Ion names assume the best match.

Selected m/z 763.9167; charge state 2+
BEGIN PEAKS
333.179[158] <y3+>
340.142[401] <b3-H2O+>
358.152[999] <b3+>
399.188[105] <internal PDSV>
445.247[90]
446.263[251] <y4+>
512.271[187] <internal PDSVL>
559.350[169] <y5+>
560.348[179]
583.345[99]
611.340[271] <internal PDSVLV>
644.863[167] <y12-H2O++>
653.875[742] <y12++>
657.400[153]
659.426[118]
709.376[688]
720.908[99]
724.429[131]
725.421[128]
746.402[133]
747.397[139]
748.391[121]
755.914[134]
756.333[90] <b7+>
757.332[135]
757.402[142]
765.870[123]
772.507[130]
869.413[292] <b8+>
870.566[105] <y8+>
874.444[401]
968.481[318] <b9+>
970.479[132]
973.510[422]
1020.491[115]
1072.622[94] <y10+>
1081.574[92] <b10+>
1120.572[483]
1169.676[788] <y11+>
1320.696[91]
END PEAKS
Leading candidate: GYHPDSVLVIIDAK - 0.99
Modified residues: none; Precursor error: +3.1 ppm; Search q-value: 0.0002; Observed mass: 1525.819 Da

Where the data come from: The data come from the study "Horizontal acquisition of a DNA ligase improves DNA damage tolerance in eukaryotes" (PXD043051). Biological source: Adineta vaga. Experimental condition: material: whole animal soluble protein extract. Digestion protease: trypsin. Mass spectrometer used: timsTOF Pro.